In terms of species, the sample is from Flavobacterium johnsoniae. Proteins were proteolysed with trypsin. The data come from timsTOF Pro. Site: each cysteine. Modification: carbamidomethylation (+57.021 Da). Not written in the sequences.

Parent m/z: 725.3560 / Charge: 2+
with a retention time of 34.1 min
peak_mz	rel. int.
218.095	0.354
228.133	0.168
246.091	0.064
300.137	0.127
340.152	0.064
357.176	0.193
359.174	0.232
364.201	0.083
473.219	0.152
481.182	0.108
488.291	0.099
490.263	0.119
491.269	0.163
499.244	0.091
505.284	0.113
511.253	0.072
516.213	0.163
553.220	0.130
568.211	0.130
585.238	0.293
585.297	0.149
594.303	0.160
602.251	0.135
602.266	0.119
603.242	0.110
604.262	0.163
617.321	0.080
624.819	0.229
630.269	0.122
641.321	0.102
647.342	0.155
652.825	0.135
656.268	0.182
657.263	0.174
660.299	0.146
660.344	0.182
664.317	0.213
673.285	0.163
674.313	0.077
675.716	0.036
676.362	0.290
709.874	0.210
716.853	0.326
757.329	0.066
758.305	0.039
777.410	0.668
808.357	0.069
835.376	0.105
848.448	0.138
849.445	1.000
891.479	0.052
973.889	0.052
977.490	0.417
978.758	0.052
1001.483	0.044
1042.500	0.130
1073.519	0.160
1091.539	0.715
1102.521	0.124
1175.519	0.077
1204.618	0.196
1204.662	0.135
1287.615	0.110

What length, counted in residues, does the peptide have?
Residue count: 14.

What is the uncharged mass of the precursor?
That works out to 1448.697 Da: (m/z − 1.00728) × 2.

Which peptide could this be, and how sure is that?
NMINEATSVNTAGK
ID confidence: high, 99%

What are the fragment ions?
[(218.095, "a2"), (228.133, "internal IN"), (246.091, "b2"), (357.176, "internal INE"), (359.174, "b3"), (473.219, "b4"), (490.263, "y5"), (585.238, "b5-NH3"), (594.303, "y12-NH3++"), (602.266, "b5"), (656.268, "b6-NH3"), (676.362, "y7"), (777.410, "y8"), (848.448, "y9"), (977.490, "y10"), (1073.519, "y11-H2O"), (1091.539, "y11"), (1204.618, "y12")]

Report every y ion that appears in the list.
y5, y7, y8, y9, y10, y11 and y12.

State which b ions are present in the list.
b2, b3, b4 and b5.

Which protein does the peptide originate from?
SusC-like TonB-dependent receptor (Fjoh_3945, A5FCW4), residues 632 to 645.